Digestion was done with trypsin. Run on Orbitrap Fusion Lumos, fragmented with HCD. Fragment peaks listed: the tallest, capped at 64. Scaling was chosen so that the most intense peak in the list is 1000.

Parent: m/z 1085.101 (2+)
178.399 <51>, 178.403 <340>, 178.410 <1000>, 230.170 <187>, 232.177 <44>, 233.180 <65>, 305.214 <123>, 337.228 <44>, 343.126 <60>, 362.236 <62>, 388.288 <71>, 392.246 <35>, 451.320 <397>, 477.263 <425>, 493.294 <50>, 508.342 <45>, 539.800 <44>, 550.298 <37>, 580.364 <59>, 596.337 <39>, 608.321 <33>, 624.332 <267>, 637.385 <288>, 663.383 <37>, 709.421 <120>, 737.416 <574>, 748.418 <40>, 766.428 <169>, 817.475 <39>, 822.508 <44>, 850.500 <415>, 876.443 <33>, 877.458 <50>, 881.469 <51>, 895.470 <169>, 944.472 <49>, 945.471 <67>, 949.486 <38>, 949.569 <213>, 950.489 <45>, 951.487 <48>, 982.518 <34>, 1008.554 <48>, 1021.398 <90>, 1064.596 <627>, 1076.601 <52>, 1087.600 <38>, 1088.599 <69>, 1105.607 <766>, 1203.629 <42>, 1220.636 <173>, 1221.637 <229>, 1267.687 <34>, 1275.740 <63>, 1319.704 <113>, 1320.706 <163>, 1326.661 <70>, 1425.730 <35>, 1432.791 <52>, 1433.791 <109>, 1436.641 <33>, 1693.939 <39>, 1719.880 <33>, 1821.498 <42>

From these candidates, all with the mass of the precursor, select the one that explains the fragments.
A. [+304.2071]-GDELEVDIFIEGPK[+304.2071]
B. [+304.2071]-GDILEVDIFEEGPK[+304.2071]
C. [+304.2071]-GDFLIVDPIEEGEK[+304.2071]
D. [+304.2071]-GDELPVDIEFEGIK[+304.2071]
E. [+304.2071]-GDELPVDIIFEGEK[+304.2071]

Best fit: C

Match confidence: 99%
Fragment annotation:
  451.320 y1
  580.364 y2
  637.385 y3
  766.428 y4
  895.470 y5
  1008.554 y6
  1105.607 y7
  1220.636 y8
  1319.704 y9
  1432.791 y10
  362.236 b1
  477.263 b2
  624.332 b3
  737.416 b4
  850.500 b5
  949.569 b6
  1064.596 b7
  748.418 y4-H2O
  877.458 y5-H2O
  1087.600 y7-H2O
  596.337 a3
  709.421 a4
  822.508 a5
  305.214 whole tag
  1221.637 y8 iso1
  1320.706 y9 iso1